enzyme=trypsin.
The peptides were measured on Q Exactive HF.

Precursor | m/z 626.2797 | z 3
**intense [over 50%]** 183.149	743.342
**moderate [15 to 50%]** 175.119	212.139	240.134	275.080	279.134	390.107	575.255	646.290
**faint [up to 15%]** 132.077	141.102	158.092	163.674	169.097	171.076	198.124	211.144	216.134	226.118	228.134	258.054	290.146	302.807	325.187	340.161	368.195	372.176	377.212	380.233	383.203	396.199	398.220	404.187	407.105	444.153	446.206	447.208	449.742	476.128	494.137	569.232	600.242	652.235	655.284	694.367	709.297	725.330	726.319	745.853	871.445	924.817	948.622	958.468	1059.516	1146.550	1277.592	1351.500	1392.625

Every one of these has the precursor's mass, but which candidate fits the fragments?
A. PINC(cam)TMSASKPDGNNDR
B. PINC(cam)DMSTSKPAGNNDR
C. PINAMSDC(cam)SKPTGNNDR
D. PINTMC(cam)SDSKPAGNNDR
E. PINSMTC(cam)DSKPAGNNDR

Pick B, PINC(cam)DMSTSKPAGNNDR. Matches among the b and y ions: 8 for A, 16 for B, 6 for C, 11 for D and 11 for E.

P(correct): 0.99
Ions assigned: internal-PA-28 141.102, y1-17 158.092, internal-PA 169.097, y1 175.119, a2 183.149, internal-SK-18 198.124, b2 211.144, internal-SK 216.134, internal-PAG 226.118, internal-IN 228.134, internal-NC(cam) 275.080, y2 290.146, b3 325.187, internal-PAGN 340.161, y7(2+) 372.176, internal-NC(cam)D 390.107, y3 404.187, internal-C(cam)DM 407.105, internal-C(cam)DMS 494.137, internal-PAGNND 569.232, y5 575.255, b5 600.242, y6 646.290, y7-18 725.330, y7-17 726.319, y7 743.342, y8 871.445, y9 958.468, y10 1059.516, y11 1146.550, y12 1277.592, y13 1392.625